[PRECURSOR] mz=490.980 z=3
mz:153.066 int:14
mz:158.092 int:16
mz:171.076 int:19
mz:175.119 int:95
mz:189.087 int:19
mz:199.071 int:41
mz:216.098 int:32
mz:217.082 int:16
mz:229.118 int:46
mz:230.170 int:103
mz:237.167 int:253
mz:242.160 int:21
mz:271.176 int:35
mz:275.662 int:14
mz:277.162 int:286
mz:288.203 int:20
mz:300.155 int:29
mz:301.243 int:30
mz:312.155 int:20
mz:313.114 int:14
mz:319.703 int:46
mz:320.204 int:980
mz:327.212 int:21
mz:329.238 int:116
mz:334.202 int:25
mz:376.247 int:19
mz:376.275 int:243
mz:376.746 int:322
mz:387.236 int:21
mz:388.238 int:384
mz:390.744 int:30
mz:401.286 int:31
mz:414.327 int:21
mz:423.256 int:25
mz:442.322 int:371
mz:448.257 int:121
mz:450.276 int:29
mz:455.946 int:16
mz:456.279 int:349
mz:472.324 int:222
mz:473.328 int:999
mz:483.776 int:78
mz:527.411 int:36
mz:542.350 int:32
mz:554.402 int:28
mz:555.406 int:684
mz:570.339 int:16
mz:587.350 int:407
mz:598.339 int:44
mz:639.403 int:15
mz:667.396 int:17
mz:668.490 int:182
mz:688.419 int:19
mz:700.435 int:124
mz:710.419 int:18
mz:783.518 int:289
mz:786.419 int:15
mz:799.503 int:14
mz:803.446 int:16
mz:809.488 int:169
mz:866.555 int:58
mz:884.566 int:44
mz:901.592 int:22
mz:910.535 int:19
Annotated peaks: {"376.275": "y1", "473.328": "y2", "237.167": "y2++", "688.419": "y4", "803.446": "y5", "329.238": "b1", "442.322": "b2", "555.406": "b3", "668.490": "b4", "783.518": "b5", "884.566": "b6", "570.339": "y3-NH3", "786.419": "y5-NH3", "866.555": "b6-H2O", "301.243": "a1", "414.327": "a2", "527.411": "a3", "189.087": "DT-CO internal", "199.071": "DT-H2O internal", "216.098": "TN internal", "217.082": "DT internal", "229.118": "ID internal", "230.170": "intact tag"}
Rank 1: (tmt)-VIIIDTNPK(tmt), very strong, 99%
Elemental formula: C62[13C]8H121N13[15N]2O18; Cleavages seen: 8 of 8; From protein: Mitochondrial import inner membrane translocase subunit TIM50 (CTHT_0074700, G0SI68); Taxon: Chaetomium thermophilum; Observed mass: 1469.918 Da

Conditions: Taxon: Thermochaetoides thermophila. The sample: strain: CGMCC 3.17990; material: mycelium; medium: CCM medium; time: 3 days growth; temperature: 30, 50 and 55 °C mixed in one TMT set; fraction: 14. Enzymatic digestion was performed using trypsin. These are HCD spectra acquired on Q Exactive Plus.